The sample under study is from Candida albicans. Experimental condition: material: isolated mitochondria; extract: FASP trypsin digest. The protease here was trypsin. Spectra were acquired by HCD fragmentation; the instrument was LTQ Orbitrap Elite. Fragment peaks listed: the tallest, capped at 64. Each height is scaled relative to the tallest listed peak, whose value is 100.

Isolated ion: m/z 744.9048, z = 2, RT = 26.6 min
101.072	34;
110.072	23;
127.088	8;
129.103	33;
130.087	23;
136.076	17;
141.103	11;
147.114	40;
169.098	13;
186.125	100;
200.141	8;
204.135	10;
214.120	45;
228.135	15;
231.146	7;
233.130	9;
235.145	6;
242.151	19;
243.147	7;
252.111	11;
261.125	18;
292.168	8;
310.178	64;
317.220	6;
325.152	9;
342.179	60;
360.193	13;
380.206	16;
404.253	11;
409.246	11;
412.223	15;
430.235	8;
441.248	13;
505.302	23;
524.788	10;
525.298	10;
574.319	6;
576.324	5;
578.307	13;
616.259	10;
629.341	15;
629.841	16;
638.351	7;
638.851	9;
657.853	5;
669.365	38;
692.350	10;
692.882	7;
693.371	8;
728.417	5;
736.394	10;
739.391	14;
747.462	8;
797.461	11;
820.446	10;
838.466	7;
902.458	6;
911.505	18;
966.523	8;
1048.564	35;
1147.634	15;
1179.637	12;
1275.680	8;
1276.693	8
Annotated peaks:
mz,ion
147.114,y1 +K
310.178,y2 +Y
409.246,y3 +V
669.365,y5 +PY
797.461,y6 +K
911.505,y7 +N
1048.564,y8 +H
524.788,y8++
1147.634,y9 +V
574.319,y9++
638.351,y10++ +Q
214.120,b2 +NV
342.179,b3 +Q
441.248,b4 +V
578.307,b5 +H
692.350,b6 +N
820.446,b7 +K
1179.637,b10 +PYV
129.103,y1-H2O
130.087,y1-NH3
292.168,y2-H2O
629.841,y10-NH3++
325.152,b3-NH3
186.125,a2
736.394,precursor-NH3++
200.141,internal VQ-CO
228.135,internal VQ
233.130,internal PY-CO
243.147,internal NK
252.111,internal HN
261.125,internal PY
360.193,internal PYV
380.206,internal HNK
101.072,imm. Q
110.072,imm. H
136.076,imm. Y
638.851,y10++ 13C
Likeliest peptide: NVQVHNKPYVYK - 0.99
Molecular formula: C69H105N19O18 | Theoretical neutral mass: 1487.7885 Da | Precursor mass error: +4.4 ppm | Explained intensity: 75% | Backbone bonds with an ion: 9 of 11 | Neutral mass: 1487.795 Da